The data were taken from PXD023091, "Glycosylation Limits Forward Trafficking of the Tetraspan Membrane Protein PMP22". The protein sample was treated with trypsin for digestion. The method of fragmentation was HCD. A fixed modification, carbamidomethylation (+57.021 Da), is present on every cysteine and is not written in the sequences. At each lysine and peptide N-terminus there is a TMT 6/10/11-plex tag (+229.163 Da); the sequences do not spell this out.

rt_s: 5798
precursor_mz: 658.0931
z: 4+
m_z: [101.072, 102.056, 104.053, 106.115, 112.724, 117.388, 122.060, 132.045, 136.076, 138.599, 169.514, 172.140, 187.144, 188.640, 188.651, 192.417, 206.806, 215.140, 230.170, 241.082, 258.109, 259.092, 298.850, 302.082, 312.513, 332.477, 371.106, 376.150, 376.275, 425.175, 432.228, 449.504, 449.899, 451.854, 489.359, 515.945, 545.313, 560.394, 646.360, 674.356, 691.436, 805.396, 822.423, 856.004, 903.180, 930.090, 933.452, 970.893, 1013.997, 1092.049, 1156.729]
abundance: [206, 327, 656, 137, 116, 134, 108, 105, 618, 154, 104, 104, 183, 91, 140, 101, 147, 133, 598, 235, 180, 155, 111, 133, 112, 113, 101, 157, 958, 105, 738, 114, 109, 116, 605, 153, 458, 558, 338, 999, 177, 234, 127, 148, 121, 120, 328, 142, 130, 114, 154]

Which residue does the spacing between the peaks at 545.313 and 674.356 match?
Taking the difference yields 129.043, in agreement with glutamate (E), residue mass 129.043.

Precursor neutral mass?
The value is 2628.343 Da, the product of (m/z − 1.00728) and 4.

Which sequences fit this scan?
- SDLEMQYETLQEELMALK (confidence 99%)

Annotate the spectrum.
101.072 immonium Q | 102.056 immonium E | 104.053 immonium M | 136.076 immonium Y | 187.144 internal-TL-CO | 188.640 y1^2 | 215.140 internal-TL | 230.170 whole tag | 241.082 internal-EE-H2O | 258.109 internal-QE | 259.092 internal-EE | 376.275 y1 | 432.228 b2 | 489.359 y2 | 545.313 b3 | 560.394 y3 | 646.360 a4 | 674.356 b4 | 691.436 y4 | 805.396 b5 | 933.452 b6

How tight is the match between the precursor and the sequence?
The m/z should be 658.0931 in theory, so the error is 0.0 ppm.